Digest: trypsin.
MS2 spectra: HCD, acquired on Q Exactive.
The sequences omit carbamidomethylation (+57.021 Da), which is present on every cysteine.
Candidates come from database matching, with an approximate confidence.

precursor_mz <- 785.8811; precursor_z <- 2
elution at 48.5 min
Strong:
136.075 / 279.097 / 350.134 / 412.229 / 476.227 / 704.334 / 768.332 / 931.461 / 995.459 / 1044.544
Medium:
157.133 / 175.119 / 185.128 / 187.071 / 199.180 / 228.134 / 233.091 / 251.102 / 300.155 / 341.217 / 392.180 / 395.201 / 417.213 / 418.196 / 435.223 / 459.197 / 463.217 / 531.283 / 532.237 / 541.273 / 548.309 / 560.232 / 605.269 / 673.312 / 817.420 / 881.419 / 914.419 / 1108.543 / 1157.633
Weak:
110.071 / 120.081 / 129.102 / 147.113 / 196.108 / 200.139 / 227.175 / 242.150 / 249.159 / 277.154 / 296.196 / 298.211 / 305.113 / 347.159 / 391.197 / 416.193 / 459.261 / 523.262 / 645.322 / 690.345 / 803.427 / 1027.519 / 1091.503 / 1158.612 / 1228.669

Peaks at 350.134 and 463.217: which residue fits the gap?
The residue matching the gap of 113.083 is leucine or isoleucine (L/I), residue mass 113.084.

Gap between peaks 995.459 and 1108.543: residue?
Observed 113.084, residue mass 113.084, matched to leucine or isoleucine (L/I).

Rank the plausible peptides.
YDALLNLYEPGM(ox)R
Posterior probability: 0.99

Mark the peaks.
{"imm. Y": 136.075, "AL-CO internal": 157.133, "y1": 175.119, "AL internal": 185.128, "DA internal": 187.071, "LL-CO internal": 199.180, "LN-CO internal": 200.139, "LL internal": 227.175, "LN internal": 228.134, "LY-CO internal": 249.159, "a2": 251.102, "LY internal": 277.154, "b2": 279.097, "ALL internal": 298.211, "DAL internal": 300.155, "LLN internal": 341.217, "b3": 350.134, "NLY internal": 391.197, "y4-CH4SO": 412.229, "a4": 435.223, "y4-NH3": 459.197, "b4": 463.217, "y4": 476.227, "y5-CH4SO": 541.273, "y5": 605.269, "b6-NH3": 673.312, "b6": 690.345, "y6-CH4SO": 704.334, "y6": 768.332, "b7": 803.427, "y7-CH4SO": 817.420, "y7": 881.419, "y8-CH4SO": 931.461, "y8": 995.459, "y9-CH4SO": 1044.544, "y9": 1108.543, "y10-CH4SO": 1157.633, "y11-CH4SO": 1228.669}

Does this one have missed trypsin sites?
Missed sites: 0.